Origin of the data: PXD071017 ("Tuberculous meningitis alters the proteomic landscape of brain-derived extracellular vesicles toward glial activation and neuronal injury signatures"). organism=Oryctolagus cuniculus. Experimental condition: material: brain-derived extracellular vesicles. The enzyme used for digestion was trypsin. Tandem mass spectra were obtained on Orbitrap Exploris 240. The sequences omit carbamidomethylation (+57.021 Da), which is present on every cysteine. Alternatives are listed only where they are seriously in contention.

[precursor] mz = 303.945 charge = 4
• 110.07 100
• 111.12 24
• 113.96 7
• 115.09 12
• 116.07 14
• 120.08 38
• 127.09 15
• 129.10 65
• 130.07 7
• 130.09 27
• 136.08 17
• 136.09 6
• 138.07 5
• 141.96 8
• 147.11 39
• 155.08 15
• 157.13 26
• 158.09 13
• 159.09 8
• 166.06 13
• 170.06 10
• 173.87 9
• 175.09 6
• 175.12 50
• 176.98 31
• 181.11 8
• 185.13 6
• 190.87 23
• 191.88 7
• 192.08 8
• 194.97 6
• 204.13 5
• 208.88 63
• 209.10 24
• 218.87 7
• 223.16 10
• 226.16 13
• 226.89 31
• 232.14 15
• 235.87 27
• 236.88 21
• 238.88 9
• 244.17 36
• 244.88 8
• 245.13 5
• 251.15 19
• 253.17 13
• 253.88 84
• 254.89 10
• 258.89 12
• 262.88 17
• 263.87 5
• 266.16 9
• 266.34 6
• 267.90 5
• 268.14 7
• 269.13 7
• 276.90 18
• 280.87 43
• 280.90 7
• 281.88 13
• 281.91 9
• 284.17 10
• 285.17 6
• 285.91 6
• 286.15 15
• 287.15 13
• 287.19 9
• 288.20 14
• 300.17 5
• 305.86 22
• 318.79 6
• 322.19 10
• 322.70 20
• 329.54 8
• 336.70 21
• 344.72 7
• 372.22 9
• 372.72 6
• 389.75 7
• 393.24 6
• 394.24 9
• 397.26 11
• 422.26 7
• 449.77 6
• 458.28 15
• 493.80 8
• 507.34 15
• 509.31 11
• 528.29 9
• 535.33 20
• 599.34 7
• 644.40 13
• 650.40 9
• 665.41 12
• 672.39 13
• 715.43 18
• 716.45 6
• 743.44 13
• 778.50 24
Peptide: LLAHIRPPAPK (secure)
Theoretical neutral mass: 1211.7503 Da
Explained intensity: 25%
Bonds covered: 7 of 10
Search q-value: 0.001
Protein's organism: Oryctolagus cuniculus
Observed mass: 1211.751 Da
Order taken from the database: P7-A9
Peak assignments: 110.07 [imm. H]; 129.10 [y1-H2O]; 130.09 [y1-NH3]; 147.11 [y1]; 226.16 [y2-H2O]; 244.17 [y2]; 305.86 [y8^3+]; 329.54 [y9^3+]; 389.75 [y7^2+]; 449.77 [y8-NH3^2+]; 458.28 [y8^2+]; 493.80 [y9^2+]; 509.31 [y5]; 665.41 [y6]; 778.50 [y7]